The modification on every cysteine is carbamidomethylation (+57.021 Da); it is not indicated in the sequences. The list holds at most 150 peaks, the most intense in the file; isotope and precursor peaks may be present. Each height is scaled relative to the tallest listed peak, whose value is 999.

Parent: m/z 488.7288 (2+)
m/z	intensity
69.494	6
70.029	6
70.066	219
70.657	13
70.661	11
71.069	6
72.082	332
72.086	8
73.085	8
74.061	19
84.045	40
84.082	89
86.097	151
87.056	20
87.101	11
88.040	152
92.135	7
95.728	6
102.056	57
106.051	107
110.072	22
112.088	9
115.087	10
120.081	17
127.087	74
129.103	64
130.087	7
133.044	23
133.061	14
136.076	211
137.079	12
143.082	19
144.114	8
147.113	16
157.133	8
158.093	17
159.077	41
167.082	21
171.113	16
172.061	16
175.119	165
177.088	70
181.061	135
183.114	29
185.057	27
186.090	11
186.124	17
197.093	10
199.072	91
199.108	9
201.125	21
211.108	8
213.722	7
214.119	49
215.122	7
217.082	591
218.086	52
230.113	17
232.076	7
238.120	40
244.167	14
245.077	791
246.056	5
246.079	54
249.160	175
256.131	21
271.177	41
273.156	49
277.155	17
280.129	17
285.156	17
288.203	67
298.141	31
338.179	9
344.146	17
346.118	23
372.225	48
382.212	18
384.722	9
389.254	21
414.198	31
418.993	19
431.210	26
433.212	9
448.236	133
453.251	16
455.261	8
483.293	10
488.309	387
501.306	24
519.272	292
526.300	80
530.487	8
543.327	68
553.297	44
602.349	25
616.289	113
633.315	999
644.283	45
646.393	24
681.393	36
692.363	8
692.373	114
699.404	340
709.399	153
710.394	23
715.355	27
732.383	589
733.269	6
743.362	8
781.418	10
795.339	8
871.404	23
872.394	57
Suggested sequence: DEVNACIR
Confidence: confident, 99%
PTMs: only the fixed ones
Chemical formula: C38H65N13O15S
Calculated monoisotopic mass: 975.4444 Da
Error: -1.4 ppm
Intensity explained: 58%
Backbone bonds with an ion: 6 of 7
Order not shown by the fragments: D1-E2
Fragment annotation:
  175.119 y(1)
  288.203 y(2)
  448.236 y(3)
  519.272 y(4)
  633.315 y(5)
  732.383 y(6)
  245.077 b(2)
  344.146 b(3)
  158.093 y(1)-NH3
  271.177 y(2)-NH3
  616.289 y(5)-NH3
  715.355 y(6)-NH3
  88.040 a(1)
  217.082 a(2)
  186.124 int(VN-CO)
  214.119 int(VN)
  232.076 int(AC)
  285.156 int(VNA)
  346.118 int(NAC)
  414.198 int(EVNA)
  72.082 Imm-V
  84.045 Imm-E-H2O
  86.097 Imm-L/I
  87.056 Imm-N
  102.056 Imm-E
  112.088 Imm-R-NH3
  133.044 Imm-C(cam)
  73.085 Imm-V iso1
  87.101 Imm-L/I iso1
  215.122 int(VN) iso1
  218.086 a(2) iso1
  246.079 b(2) iso1

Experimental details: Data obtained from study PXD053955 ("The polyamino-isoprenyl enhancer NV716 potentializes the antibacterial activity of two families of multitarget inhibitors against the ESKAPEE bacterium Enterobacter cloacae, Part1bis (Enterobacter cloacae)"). Organism of origin: Enterobacter cloacae. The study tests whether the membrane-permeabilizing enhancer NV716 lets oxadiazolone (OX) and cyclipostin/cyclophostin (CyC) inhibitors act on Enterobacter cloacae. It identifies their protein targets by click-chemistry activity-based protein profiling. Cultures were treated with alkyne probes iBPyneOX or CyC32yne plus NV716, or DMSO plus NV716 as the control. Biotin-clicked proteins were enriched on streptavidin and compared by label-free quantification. The digest was prepared with trypsin. Acquisition instrument: Q Exactive Plus. The peak lists were processed by MaxQuant, which moves fragments of known charge to their 1+ m/z.